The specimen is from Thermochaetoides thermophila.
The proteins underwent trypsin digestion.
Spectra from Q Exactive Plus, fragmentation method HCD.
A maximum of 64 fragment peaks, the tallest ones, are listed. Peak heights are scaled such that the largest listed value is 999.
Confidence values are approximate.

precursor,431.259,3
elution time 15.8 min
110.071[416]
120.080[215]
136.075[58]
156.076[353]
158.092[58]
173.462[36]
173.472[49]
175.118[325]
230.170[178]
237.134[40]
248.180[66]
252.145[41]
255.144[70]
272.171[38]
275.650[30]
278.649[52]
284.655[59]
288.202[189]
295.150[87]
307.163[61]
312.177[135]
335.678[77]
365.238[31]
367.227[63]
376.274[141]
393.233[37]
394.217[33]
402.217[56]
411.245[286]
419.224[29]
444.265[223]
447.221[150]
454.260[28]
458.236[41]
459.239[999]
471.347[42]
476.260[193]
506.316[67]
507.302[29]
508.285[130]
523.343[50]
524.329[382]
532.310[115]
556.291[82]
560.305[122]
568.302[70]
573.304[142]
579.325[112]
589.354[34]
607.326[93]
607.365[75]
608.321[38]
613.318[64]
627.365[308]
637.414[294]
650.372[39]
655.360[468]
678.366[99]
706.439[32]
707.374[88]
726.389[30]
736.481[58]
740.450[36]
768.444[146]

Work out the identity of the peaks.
[(175.118, "y1"), (312.177, "y2"), (411.245, "y3"), (524.329, "y4"), (637.414, "y5"), (736.481, "y6"), (402.217, "b2"), (459.239, "b3"), (556.291, "b4"), (655.360, "b5"), (768.444, "b6"), (158.092, "y1-17"), (295.150, "y2-17"), (393.233, "y3-18"), (394.217, "y3-17"), (506.316, "y4-18"), (507.302, "y4-17"), (627.365, "a5"), (740.450, "a6"), (237.134, "internal-VH"), (110.071, "immonium H"), (230.170, "tag ion")]

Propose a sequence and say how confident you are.
[TMT6plex]-N[Deamidated]GGPVLLVHR [probable]